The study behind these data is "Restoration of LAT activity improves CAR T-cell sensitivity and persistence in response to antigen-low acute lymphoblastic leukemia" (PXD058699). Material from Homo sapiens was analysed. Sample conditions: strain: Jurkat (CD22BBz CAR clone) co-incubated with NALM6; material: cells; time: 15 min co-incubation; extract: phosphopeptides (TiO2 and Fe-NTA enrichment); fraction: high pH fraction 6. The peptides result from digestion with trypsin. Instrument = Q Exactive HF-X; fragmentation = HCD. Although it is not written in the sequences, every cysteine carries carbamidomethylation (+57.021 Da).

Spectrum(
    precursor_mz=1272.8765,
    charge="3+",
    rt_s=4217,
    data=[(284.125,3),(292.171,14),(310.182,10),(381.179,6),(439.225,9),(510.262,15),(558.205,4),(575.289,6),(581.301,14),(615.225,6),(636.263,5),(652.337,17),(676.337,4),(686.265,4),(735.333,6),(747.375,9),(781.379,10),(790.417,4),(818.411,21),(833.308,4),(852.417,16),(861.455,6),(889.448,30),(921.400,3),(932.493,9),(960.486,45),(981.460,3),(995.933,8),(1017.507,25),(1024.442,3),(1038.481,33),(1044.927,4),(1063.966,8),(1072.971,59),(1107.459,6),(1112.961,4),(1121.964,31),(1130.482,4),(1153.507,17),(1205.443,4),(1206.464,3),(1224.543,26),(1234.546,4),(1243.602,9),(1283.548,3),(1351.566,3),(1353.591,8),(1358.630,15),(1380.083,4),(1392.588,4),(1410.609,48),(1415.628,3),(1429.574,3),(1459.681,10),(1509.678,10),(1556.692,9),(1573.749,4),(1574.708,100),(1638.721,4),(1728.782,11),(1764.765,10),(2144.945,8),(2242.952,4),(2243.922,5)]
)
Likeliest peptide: R(+6.02)EPGETAAAAGPEDTDPGPEGS(+79.97)EVGEADGEAEAAAEER(+6.02) (confidence 0.99)
Modifications: a heavy SILAC label on R1, phosphorylation on S22 and a heavy SILAC label on R38 | Molecular formula: C137[13C]12H231N44O71P | Precursor error: +3.1 ppm | Explained intensity: 91% | Bond coverage: 28 of 37 | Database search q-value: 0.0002 | Protein match: Zinc finger protein 316 (ZNF316, A6NFI3) | Species: Homo sapiens | Measured neutral mass: 3815.608 Da | Residues the ladder does not order: R1-E2, P3-E5, P12-E13, P17-G18, P19-S22, E37-R38
Fragment annotation: {"y2 +ER(+6.02)": 310.18, "y3 +E": 439.23, "y4 +A": 510.26, "y5 +A": 581.30, "y6 +A": 652.34, "y7 +E": 781.38, "y8 +A": 852.42, "y9 +E": 981.46, "y10 +G": 1038.48, "y11 +D": 1153.51, "y12 +A": 1224.54, "y13 +E": 1353.59, "y14 +G": 1410.61, "y15 +V": 1509.68, "y16 +E": 1638.72, "y20++": 1044.93, "y22++ +PG": 1121.96, "b2 +R(+6.02)E": 292.17, "b5 +PGE": 575.29, "b6 +T": 676.34, "b7 +A": 747.38, "b8 +A": 818.41, "b9 +A": 889.45, "b10 +A": 960.49, "b11 +G": 1017.51, "b13 +PE": 1243.60, "b14 +D": 1358.63, "b15 +T": 1459.68, "b16 +D": 1574.71, "b18 +PG": 1728.78, "y14-H2O": 1392.59, "y18-H3PO4": 1764.77, "y20-H3PO4++": 995.93, "y21-H3PO4++": 1024.44, "y22-H3PO4": 2144.95, "y22-H3PO4++": 1072.97, "y22-H2O++": 1112.96, "y23-H3PO4++": 1130.48, "y27-H3PO4++": 1351.57, "y28-H3PO4++": 1380.08, "b16-H2O": 1556.69, "a8": 790.42, "a9": 861.46, "a10": 932.49, "internal EPG": 284.13, "internal PGPE": 381.18, "internal PEDTD": 558.21}